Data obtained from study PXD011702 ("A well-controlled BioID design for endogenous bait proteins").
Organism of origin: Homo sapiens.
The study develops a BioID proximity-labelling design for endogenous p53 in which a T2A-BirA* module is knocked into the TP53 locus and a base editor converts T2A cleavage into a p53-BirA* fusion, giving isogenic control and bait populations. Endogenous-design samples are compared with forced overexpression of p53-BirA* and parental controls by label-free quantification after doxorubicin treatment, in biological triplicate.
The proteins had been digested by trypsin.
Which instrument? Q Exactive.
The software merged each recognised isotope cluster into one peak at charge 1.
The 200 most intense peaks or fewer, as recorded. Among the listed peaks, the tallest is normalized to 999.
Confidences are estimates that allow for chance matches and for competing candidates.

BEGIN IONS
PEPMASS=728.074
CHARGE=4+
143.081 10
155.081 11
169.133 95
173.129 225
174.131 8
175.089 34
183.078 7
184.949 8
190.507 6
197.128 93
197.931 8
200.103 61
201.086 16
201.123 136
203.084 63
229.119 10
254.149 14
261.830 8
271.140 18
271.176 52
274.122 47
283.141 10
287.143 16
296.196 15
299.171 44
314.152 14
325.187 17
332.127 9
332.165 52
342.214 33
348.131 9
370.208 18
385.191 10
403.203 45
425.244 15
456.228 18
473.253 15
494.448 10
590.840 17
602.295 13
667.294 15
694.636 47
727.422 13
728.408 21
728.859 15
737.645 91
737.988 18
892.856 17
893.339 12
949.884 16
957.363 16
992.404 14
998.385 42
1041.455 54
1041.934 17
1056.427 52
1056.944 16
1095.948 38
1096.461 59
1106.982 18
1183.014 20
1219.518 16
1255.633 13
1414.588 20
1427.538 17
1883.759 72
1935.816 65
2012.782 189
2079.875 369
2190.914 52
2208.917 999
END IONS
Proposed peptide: SIMAAAGVPVVEGYHGEDQSDQC[+305.0682]LK
Estimated probability: 75%
Also possible: something else, 25%
Ions assigned: [(143.081, "int AA"), (169.133, "int VP-CO"), (173.129, "a2"), (174.131, "a2 M+1"), (175.089, "int MA-CO"), (197.128, "int VP"), (200.103, "int AAG"), (201.123, "b2"), (203.084, "int MA"), (229.119, "int VE"), (254.149, "int GVP"), (271.140, "int AAAG"), (274.122, "int MAA"), (296.196, "int VPV"), (299.171, "int AAGV"), (314.152, "b3-H2O"), (325.187, "int AGVP"), (332.165, "b3"), (385.191, "b4-H2O"), (403.203, "b4"), (456.228, "b5-H2O"), (602.295, "b7"), (892.856, "y13^2+"), (893.339, "y5-H2O"), (957.363, "y14^2+"), (998.385, "y6"), (1056.427, "y16^2+"), (1095.948, "y17-H2O^2+"), (1096.461, "y17-NH3^2+"), (1183.014, "y19^2+"), (1427.538, "y10"), (2012.782, "y15"), (2190.914, "y17-H2O"), (2208.917, "y17")]